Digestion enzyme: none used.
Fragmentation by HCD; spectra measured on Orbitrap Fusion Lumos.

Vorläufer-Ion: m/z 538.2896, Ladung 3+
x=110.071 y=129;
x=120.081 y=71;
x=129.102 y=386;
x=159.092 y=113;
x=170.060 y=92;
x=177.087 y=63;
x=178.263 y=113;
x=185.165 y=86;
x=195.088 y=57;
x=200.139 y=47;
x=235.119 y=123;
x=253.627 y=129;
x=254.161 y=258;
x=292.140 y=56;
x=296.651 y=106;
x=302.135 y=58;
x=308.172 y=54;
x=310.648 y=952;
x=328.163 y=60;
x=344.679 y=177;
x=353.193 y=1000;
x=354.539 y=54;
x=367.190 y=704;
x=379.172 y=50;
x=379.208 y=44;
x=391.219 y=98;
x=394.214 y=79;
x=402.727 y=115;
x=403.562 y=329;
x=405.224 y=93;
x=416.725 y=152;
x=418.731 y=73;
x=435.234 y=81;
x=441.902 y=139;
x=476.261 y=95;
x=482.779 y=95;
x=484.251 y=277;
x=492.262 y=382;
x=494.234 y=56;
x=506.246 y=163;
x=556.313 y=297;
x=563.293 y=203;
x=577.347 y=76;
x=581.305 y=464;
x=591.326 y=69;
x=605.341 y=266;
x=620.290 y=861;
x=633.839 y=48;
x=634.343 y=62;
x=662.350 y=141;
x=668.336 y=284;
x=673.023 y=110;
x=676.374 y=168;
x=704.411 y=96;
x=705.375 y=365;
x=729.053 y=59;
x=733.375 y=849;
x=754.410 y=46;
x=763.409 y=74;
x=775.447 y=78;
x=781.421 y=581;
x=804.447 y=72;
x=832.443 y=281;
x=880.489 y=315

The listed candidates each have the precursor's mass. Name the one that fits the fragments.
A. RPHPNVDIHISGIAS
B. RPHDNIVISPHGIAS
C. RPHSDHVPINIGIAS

Option B, RPHDNIVISPHGIAS.

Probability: 99%
Peak labels: b5²⁺ (310.648) | b5 (620.290) | b6 (733.375) | b6²⁺ (367.190) | y8 (781.421) | y6 (581.305) | a6 (705.375) | y9 (880.489) | y7 (668.336) | b7 (832.443) | y5 (484.251) | b2 (254.161) | y6-H2O (563.293) | b4 (506.246) | b7²⁺ (416.725) | b12²⁺ (662.350) | b4²⁺ (253.627) | H immonium (110.071) | PH internal (235.119) | b3 (391.219) | PHGIA internal (476.261) | PHGI internal (405.224) | ISPH internal (435.234) | y8-H2O (763.409) | a7 (804.447) | y2 (177.087) | b11²⁺ 13C (634.343) | b5-NH3²⁺ (302.135) | HG internal (195.088) | PHG internal (292.140) | HGI internal (308.172) | SPHG internal (379.172) | b11²⁺ (633.839) | b14²⁺ (754.410) | HGIA internal (379.208)